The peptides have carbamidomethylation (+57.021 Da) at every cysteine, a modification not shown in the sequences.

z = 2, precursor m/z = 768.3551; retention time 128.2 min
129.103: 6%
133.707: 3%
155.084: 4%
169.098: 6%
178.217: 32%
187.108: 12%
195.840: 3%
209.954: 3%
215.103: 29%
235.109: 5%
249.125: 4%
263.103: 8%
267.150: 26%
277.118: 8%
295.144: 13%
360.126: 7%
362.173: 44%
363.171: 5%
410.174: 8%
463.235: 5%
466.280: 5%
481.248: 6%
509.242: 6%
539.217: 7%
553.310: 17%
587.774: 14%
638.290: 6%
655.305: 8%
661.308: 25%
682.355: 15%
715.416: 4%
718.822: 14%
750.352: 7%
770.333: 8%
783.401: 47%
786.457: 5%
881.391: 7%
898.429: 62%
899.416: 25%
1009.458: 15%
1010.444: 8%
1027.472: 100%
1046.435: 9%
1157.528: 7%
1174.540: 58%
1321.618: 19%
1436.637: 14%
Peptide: VDFFEDTESYRK 99%
Calculated mass: 1534.6940 Da
Matched intensity: 80%
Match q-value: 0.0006
Protein match: Histidine-rich glycoprotein (EGK_11809, G7MJ28)
Protein positions: 145-156
Measured neutral mass: 1534.696 Da
Specificity: one end was not made by the enzyme
Residues the ladder does not order: Y10-K12
Annotated peaks:
129.103: 6% (y(1)-18)
133.707: 3% (?)
155.084: 4% (?)
169.098: 6% (?)
178.217: 32% (?)
187.108: 12% (a(2))
195.840: 3% (?)
209.954: 3% (?)
215.103: 29% (b(2))
235.109: 5% (internal-DF-28)
249.125: 4% (internal-FE-28)
263.103: 8% (internal-DF)
267.150: 26% (internal-FF-28)
277.118: 8% (internal-FE)
295.144: 13% (internal-FF)
360.126: 7% (?)
362.173: 44% (b(3))
363.171: 5% (?)
410.174: 8% (internal-DFF)
463.235: 5% (?)
466.280: 5% (y(3))
481.248: 6% (a(4))
509.242: 6% (b(4))
539.217: 7% (internal-DFFE)
553.310: 17% (y(4))
587.774: 14% (y(9)^2)
638.290: 6% (b(5))
655.305: 8% (?)
661.308: 25% (y(10)^2)
682.355: 15% (y(5))
715.416: 4% (?)
718.822: 14% (y(11)^2)
750.352: 7% (?)
770.333: 8% (?)
783.401: 47% (y(6))
786.457: 5% (?)
881.391: 7% (?)
898.429: 62% (y(7))
899.416: 25% (?)
1009.458: 15% (y(8)-18)
1010.444: 8% (y(8)-17)
1027.472: 100% (y(8))
1046.435: 9% (?)
1157.528: 7% (?)
1174.540: 58% (y(9))
1321.618: 19% (y(10))
1436.637: 14% (y(11))

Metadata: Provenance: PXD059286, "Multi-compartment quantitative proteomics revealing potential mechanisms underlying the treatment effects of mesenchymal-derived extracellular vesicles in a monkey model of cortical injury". This one is from Macaca mulatta. Experimental condition: material: depleted plasma; health: cortical injury of primary motor cortex; time: 14 days after injury (before second infusion). The digesting enzyme was trypsin. For these measurements the instrument was Orbitrap Fusion Lumos and fragmentation was done by HCD.